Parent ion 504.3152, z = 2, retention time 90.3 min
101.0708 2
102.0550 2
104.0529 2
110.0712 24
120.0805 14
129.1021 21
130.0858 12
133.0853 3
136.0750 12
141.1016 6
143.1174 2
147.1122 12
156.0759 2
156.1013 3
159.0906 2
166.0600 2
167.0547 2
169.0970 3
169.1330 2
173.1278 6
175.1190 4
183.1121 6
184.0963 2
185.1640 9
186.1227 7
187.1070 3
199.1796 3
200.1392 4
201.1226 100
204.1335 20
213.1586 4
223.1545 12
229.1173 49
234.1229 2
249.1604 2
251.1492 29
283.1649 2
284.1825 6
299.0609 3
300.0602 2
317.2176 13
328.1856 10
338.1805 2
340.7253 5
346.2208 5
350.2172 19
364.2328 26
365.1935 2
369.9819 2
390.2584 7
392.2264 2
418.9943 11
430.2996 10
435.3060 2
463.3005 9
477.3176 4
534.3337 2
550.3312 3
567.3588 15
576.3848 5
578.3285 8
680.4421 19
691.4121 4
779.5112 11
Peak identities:
147.1122,y1+ +K
204.1335,y2+ +G
317.2176,y3+ +I
430.2996,y4+ +I
567.3588,y5+ +H
284.1825,y5++
680.4421,y6+ +L
340.7253,y6++
779.5112,y7+ +V
390.2584,y7++
229.1173,b2+ +DL
328.1856,b3+ +V
578.3285,b5+ +LH
691.4121,b6+ +I
129.1021,y1-H2O+
130.0858,y1-NH3+
186.1227,y2-H2O+
187.1070,y2-NH3+
550.3312,y5-NH3+
201.1226,a2+
185.1640,int LV-CO
213.1586,int LV
223.1545,int LH-CO
251.1492,int LH
350.2172,int VLH
364.2328,int LHI
463.3005,int LVLH
477.3176,int LHII
110.0712,H immonium
Top hit: DLVLHIIGK
Conf.: very strong
Cleavages seen: 7 of 8; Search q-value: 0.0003; Observed mass: 1006.616 Da; Residues whose order the peaks leave open: D1-L2

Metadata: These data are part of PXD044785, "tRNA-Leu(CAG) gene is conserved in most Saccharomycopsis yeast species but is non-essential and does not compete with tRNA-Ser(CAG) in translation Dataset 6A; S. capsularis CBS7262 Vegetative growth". The specimen is from Saccharomycopsis capsularis. Experimental condition: strain: CBS7262; material: cells; time: vegetative growth, 3 days; medium: YPD agar. Enzyme: trypsin. Recorded with HCD fragmentation (instrument: Q Exactive).